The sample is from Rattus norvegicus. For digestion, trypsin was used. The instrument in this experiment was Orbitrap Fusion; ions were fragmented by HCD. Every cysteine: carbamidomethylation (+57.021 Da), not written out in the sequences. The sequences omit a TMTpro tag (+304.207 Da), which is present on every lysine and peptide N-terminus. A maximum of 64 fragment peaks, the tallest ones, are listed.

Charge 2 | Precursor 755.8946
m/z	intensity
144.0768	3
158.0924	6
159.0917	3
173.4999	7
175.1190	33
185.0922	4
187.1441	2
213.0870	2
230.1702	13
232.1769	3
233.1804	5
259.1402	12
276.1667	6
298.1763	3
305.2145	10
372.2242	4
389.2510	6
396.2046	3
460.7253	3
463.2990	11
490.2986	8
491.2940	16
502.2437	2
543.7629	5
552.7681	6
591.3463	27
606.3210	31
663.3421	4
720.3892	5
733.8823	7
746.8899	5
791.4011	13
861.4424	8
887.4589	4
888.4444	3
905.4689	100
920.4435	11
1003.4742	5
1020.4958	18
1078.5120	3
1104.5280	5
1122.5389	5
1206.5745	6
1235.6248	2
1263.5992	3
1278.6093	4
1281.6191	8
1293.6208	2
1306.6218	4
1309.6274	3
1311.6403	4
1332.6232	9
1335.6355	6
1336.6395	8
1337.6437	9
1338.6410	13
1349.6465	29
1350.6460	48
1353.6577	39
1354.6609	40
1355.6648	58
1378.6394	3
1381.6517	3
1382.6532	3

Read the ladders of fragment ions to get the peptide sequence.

The 2+ precursor at m/z 755.8946 corresponds to a neutral mass of 1509.775 Da.

y series, reading in from the C-terminus, initial value water plus a proton (19.018):
y1 175.1190: +156.1012 = R
y2 276.1667: +101.0477 = T
y3 389.2510: +113.0843 = L/I
y4 490.2986: +101.0476 = T
y5 591.3463: +101.0477 = T
y6 720.3892: +129.0429 = E
y8 905.4689: +185.0797 = a gap (could be A + N, or G + Q, in either order)
y9 1020.4958: +115.0269 = D
What is left from the last y ion to MH+: 490.29 = W with the terminal +304.21

b series (read from the N-terminus; start 1.007, a proton):
b1 491.2940: +490.2867 = W with the terminal +304.21
b2 606.3210: +115.0270 = D
b3 663.3421: +57.0211 = G
b4 791.4011: +128.0590 = Q
b5 920.4435: +129.0424 = E
b7 1122.5389: +202.0954 = a gap (could be A + M, or T + T, in either order)
b8 1235.6248: +113.0859 = L/I
What is left from the last b ion to MH+ less water: 257.15 = a gap (could be R + T, in either order)

Match = WDGQETTLTR, mass (calc.) = 1509.775 Da. Telling L from I takes more than these masses.

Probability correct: 99%
Peak assignments:
y8 905.4689
y1 175.1190
b2 606.3210
y5 591.3463
y9 1020.4958
b1 491.2940
b4 791.4011
y2-NH3 259.1402
a1 463.2990
b5 920.4435
whole tag 305.2145
y4 490.2986
y2 276.1667
y3 389.2510
y1-NH3 158.0924
prec-H2O^2+ 746.8899
b6-H2O 1003.4742
b7-H2O 1104.5280
y6 720.3892
b7 1122.5389
y3-NH3 372.2242
b3 663.3421
y8-H2O 887.4589
y8-NH3 888.4444
immonium W 159.0917
b8 1235.6248
y9-NH3^2+ 502.2437